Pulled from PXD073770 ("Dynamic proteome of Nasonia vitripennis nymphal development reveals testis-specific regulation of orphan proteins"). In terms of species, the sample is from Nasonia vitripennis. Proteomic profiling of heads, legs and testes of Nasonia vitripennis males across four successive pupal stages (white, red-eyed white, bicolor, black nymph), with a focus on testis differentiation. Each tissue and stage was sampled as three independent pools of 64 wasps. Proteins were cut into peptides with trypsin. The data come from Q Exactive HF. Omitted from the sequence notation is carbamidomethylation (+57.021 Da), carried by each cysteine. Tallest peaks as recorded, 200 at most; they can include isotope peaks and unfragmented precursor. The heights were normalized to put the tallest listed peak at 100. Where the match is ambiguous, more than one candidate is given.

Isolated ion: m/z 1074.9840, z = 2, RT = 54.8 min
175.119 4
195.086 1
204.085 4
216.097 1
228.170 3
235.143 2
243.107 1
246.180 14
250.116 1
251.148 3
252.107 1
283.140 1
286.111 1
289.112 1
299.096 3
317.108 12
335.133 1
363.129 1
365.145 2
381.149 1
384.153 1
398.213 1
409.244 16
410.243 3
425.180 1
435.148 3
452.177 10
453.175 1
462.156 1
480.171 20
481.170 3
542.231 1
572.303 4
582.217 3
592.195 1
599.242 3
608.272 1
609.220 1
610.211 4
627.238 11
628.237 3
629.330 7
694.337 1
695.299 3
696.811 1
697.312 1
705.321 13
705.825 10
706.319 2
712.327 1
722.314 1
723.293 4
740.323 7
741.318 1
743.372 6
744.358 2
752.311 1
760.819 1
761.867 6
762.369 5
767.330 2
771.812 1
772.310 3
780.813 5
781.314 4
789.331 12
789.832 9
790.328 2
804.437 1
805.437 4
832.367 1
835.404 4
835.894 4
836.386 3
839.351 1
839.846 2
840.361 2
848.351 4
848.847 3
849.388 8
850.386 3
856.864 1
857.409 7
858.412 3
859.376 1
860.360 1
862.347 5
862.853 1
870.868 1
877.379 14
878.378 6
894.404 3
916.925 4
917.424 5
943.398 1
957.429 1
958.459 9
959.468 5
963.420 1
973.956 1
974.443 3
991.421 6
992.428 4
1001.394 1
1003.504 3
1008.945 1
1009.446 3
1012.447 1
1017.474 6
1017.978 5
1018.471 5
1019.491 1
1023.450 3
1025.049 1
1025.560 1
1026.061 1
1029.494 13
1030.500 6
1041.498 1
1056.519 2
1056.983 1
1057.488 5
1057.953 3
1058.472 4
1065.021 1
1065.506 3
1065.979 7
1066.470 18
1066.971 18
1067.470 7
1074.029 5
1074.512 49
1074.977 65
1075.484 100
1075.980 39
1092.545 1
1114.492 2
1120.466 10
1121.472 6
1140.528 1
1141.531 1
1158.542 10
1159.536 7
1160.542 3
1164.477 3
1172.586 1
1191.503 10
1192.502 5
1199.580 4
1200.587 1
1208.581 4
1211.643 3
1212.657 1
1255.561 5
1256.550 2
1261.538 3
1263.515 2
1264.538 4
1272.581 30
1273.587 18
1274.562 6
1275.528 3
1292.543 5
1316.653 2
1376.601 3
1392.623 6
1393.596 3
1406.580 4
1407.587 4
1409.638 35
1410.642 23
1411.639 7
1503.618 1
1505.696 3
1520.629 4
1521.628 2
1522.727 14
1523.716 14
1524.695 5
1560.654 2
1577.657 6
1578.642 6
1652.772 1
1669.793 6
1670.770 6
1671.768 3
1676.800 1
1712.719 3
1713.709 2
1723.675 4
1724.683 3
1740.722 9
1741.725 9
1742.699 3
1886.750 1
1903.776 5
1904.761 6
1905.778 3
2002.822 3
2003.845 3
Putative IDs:
  DSNYFLHNEATNNGYYVK [99%]
Formula: C96H133N25O32 | Precursor mass error: -0.7 ppm | Bonds covered: 17 of 17 | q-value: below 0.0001 | Protein: Glucosidase II subunit alpha (A0A7M6URH4) | Protein positions: 456-473 | Neutral mass: 2147.953 Da | Residues whose order the peaks leave open: none
Annotated peaks:
internal-TN: 216.097
y(2)-H2O: 228.170
y(2): 246.180
internal-LH: 251.148
internal-HN: 252.107
internal-NNG: 286.111
a(3): 289.112
b(3)-H2O: 299.096
b(3): 317.108
internal-NGY: 335.133
internal-SNY: 365.145
internal-HNE: 381.149
internal-GYY: 384.153
y(3): 409.244
y(3) 13C: 410.243
internal-NYF: 425.180
a(4): 452.177
b(4)-H2O: 462.156
b(4): 480.171
b(4) 13C: 481.170
y(4): 572.303
a(5): 599.242
b(5)-H2O: 609.220
b(5)-NH3: 610.211
b(5): 627.238
b(5) 13C: 628.237
y(5): 629.330
y(12)-NH3^2+: 696.811
y(12)-NH3^2+ 13C: 697.312
y(12)^2+: 705.321
y(12)^2+ 13C: 705.825
a(6): 712.327
b(6)-H2O: 722.314
b(6)-NH3: 723.293
b(6): 740.323
y(6): 743.372
b(13)-NH3^2+: 752.311
b(13)^2+: 760.819
y(13)^2+: 761.867
y(13)^2+ 13C: 762.369
b(14)-NH3^2+: 780.813
b(14)-NH3^2+ 13C: 781.314
b(14)^2+: 789.331
b(14)^2+ 13C: 789.832
b(14)^2+ 13C2: 790.328
y(14)^2+: 835.404
a(7): 849.388
a(7) 13C: 850.386
y(7): 857.409
y(7) 13C: 858.412
b(7)-H2O: 859.376
b(7)-NH3: 860.360
b(15)-NH3^2+: 862.347
b(15)-NH3^2+ 13C: 862.853
b(15)^2+: 870.868
b(7): 877.379
b(7) 13C: 878.378
y(15)^2+: 916.925
y(15)^2+ 13C: 917.424
b(16)-H2O^2+: 943.398
y(8): 958.459
y(8) 13C: 959.468
y(16)^2+: 973.956
b(8): 991.421
b(8) 13C: 992.428
y(17)-NH3^2+: 1008.945
y(17)-NH3^2+ 13C: 1009.446
y(17)^2+: 1017.474
y(17)^2+ 13C: 1017.978
y(17)^2+ 13C2: 1018.471
y(9): 1029.494
y(9) 13C: 1030.500
parent-H2O^2+: 1065.979
parent-NH3^2+: 1066.470
parent-NH3^2+ 13C: 1066.971
parent-NH3^2+ 13C2: 1067.470
parent^2+: 1074.977
parent^2+ 13C: 1075.484
parent^2+ 13C2: 1075.980
b(9): 1120.466
b(9) 13C: 1121.472
y(10)-H2O: 1140.528
y(10)-H2O 13C: 1141.531
y(10): 1158.542
y(10) 13C: 1159.536
y(10) 13C2: 1160.542
b(10): 1191.503
b(10) 13C: 1192.502
y(11)-NH3: 1255.561
y(11): 1272.581
y(11) 13C: 1273.587
b(11)-NH3: 1275.528
b(11): 1292.543
y(12)-NH3: 1392.623
b(12): 1406.580
b(12) 13C: 1407.587
y(12): 1409.638
y(12) 13C: 1410.642
y(12) 13C2: 1411.639
b(13)-NH3: 1503.618
y(13)-NH3: 1505.696
b(13): 1520.629
b(13) 13C: 1521.628
y(13): 1522.727
b(14): 1577.657
y(14)-NH3: 1652.772
y(14): 1669.793
a(15): 1712.719
a(15) 13C: 1713.709
b(15)-NH3: 1723.675
b(15)-NH3 13C: 1724.683
b(15): 1740.722
b(15) 13C: 1741.725
b(16)-NH3: 1886.750
b(16): 1903.776
b(17): 2002.822